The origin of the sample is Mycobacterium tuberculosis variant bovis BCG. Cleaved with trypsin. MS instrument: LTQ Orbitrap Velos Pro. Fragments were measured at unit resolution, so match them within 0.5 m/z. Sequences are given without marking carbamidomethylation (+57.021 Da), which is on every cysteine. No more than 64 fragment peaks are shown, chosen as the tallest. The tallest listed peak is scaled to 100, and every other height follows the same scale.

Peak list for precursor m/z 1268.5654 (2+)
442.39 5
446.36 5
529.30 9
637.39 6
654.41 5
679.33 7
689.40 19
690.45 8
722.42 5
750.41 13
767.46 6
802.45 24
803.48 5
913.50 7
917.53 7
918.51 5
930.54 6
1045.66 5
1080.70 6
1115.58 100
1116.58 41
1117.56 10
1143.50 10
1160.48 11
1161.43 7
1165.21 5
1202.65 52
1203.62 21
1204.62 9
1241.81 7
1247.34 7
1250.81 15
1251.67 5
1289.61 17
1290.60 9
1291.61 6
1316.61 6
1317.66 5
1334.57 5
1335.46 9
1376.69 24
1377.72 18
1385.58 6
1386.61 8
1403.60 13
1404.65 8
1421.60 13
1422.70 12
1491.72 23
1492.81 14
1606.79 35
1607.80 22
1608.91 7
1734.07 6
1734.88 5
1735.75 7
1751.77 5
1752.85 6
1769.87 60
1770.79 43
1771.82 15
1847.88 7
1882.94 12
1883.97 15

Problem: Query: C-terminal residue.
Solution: Arginine, written R.

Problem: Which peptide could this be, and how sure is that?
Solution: YAAANYIYDDSSSPTDLCSGPLR (99%)

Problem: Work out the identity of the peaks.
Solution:
y10 1115.58
y16 1769.87
y11 1202.65
y16 iso1 1770.79
y10 iso1 1116.58
y15 1606.79
y13 1376.69
y7 802.45
y14 1491.72
y15 iso1 1607.80
y11 iso1 1203.62
y6 689.40
y13 iso1 1377.72
y12 1289.61
y17 iso1 1883.97
y14 iso1 1492.81
b13 1421.60
b7-NH3 750.41
b13-H2O 1403.60
y17 1882.94
b13 iso1 1422.70
b10 1160.48
b10-NH3 1143.50
y12 iso1 1290.60
y5 529.30
y6 iso1 690.45
y8 917.53
b17 1847.88
b10 iso1 1161.43
b8-NH3 913.50
b6-NH3 637.39
b7 767.46
y16-NH3 1752.85
y19++ 1080.70
b8 930.54
b12-H2O 1316.61
y16-H2O 1751.77
b9 1045.66
y8 iso1 918.51
y7 iso1 803.48
b12 1334.57
y4 442.39
b6 654.41

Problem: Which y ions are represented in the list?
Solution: y4, y5, y6, y7, y8, y10, y11, y12, y13, y14, y15, y16, y17 and y19.